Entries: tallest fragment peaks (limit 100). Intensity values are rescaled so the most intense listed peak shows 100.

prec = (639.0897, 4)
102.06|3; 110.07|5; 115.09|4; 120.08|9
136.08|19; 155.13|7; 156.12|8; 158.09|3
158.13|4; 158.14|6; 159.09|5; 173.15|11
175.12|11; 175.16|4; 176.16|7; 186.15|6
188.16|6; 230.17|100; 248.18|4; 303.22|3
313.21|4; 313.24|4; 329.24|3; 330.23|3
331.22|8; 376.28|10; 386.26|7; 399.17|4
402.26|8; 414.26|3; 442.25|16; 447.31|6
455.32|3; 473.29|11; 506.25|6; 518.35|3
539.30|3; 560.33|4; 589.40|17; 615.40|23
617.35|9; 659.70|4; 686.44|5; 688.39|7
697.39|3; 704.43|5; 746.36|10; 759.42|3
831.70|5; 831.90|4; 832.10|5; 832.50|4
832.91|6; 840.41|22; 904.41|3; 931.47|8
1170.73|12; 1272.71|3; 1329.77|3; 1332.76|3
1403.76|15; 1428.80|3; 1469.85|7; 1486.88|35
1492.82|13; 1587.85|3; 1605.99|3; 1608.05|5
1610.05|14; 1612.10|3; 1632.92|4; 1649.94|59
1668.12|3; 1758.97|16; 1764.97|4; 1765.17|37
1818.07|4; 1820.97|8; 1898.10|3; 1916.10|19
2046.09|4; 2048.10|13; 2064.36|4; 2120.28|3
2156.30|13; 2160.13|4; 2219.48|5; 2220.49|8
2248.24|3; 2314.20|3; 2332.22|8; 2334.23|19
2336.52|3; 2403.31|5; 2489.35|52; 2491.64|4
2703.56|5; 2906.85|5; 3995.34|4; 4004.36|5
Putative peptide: (tmt)-M(ox)EPWDYPAK(tmt)QEDK(tmt)GR
Chance of being right: 0.99
Modified residues: a TMT 6/10/11-plex tag on the N-terminus, oxidation on M1, a TMT 6/10/11-plex tag on K9 and a TMT 6/10/11-plex tag on K13
Elemental formula: C105[13C]12H180N25[15N]3O33S
Monoisotopic mass: 2552.3302 Da
Error: -0.2 ppm
Intensity explained: 37%
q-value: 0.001
From protein: Small ribosomal subunit protein mS34 (MRPS34, P82930)
Residues: 198-212
Measured neutral mass: 2552.330 Da
Order not shown by the fragments: M1-E2, P3-W4, P7-E11, K13-G14
Peaks accounted for:
102.06 → E immonium
136.08 → Y immonium
158.09 → y1-NH3
159.09 → W immonium
175.12 → y1
230.17 → cleaved tag
399.17 → internal PWD
442.25 → b2-CH4SO
506.25 → b2
539.30 → b3-CH4SO
589.40 → y3
704.43 → y4
840.41 → b5-CH4SO
904.41 → b5
1469.85 → y9-NH3
1486.88 → y9
1632.92 → y10-NH3
1649.94 → y10
1764.97 → y11
2048.10 → y13
2160.13 → y14-NH3

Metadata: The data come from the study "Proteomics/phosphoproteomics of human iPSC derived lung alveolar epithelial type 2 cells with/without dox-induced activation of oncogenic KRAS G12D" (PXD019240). Organism(s): Homo sapiens. Recorded for this sample: strain: iPSC line with NKX2-1 GFP and SFTPC tdTomato reporters; material: iPSC-derived alveolar epithelial type 2 cells; genotype: doxycycline-inducible KRAS G12D in AAVS1; extract: whole proteome; tmt mix: doxycycline vs vehicle. The peptides result from digestion with trypsin. Analysis was carried out on Q Exactive HF-X. Fragments with a clear isotope pattern were recalculated as singly charged ions.